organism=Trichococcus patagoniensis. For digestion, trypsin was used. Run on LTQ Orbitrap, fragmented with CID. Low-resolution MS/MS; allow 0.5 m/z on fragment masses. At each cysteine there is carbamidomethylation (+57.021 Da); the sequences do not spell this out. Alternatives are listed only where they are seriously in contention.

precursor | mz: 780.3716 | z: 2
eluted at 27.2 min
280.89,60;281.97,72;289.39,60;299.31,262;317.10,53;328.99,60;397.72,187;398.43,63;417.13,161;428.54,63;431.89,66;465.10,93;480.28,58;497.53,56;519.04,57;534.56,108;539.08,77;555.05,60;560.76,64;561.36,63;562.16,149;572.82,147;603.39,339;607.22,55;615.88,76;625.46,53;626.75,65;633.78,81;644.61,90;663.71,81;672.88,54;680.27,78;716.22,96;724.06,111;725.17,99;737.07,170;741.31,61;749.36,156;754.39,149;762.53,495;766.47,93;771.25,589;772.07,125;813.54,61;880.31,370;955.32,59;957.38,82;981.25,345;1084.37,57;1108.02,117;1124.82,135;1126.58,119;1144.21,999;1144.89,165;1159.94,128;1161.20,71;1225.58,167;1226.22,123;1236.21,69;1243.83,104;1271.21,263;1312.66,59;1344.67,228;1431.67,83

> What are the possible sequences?
SQTVYTNYWQNR
Probability: 0.99
Competing matches: n/a

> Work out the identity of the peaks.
[(417.13, "y3"), (603.39, "y4"), (766.47, "y5"), (880.31, "y6"), (981.25, "y7"), (1144.21, "y8"), (572.82, "y8²⁺"), (1344.67, "y10"), (672.88, "y10²⁺"), (737.07, "y11²⁺"), (317.10, "b3"), (680.27, "b6"), (957.38, "b8"), (749.36, "y5-NH3"), (1225.58, "y9-H2O"), (561.36, "b5-H2O"), (562.16, "b5-NH3"), (771.25, "precursor-H2O²⁺")]

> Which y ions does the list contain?
y3, y4, y5, y6, y7, y8, y10 and y11.

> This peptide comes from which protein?
Uncharacterized protein (C8U37_11260, A0A2T5IJ27), residues 2 to 13.